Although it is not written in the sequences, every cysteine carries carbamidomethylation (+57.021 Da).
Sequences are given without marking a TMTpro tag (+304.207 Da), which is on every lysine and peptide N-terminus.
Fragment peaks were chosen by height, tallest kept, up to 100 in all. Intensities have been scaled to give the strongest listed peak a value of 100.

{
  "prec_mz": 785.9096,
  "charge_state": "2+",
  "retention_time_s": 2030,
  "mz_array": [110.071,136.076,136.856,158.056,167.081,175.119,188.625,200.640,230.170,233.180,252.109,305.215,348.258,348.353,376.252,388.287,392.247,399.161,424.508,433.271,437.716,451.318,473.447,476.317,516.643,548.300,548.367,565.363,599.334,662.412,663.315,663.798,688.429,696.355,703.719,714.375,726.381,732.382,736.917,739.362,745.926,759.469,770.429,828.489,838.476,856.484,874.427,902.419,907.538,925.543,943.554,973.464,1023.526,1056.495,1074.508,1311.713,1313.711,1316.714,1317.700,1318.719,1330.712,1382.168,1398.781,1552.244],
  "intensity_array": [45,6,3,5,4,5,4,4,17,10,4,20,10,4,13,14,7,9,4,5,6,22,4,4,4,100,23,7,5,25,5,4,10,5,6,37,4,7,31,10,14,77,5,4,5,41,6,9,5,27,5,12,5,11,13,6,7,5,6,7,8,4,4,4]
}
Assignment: AGDPS[Phospho]PPNK
P(correct): 99%
Molecular formula: C53[13C]14H110N13[15N]4O23P | Calculated monoisotopic mass: 1569.8049 Da | Bonds covered: 7 of 8 | Source protein: WW domain-containing adapter protein with coiled-coil (WAC, Q9BTA9) | Taxon: Homo sapiens | Cleavage: one end was not made by the enzyme | Stretches of unproven order: P4-S5
Marked peaks:
548.300 b3
759.469 y4
714.375 b5-H3PO4
736.917 precursor-H3PO4^2
925.543 y6-H3PO4
662.412 y3
451.318 y1
305.215 tag ion
376.252 b1
348.258 a1
565.363 y2
433.271 b2
1023.526 y6
828.489 y5-H3PO4

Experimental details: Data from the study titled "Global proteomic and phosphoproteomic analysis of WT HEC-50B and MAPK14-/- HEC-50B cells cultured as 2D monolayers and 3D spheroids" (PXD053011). Taxon: Homo sapiens. Recorded for this sample: strain: HEC-50B; material: cells; time: 12 days culture; extract: phosphopeptides (Fe-NTA enrichment); mixed conditions: wild type and MAPK14 knockout, 2D monolayer and 3D spheroid; fraction: 4. Proteins were digested with trypsin. Instrument: Orbitrap Exploris 480; fragmentation: HCD.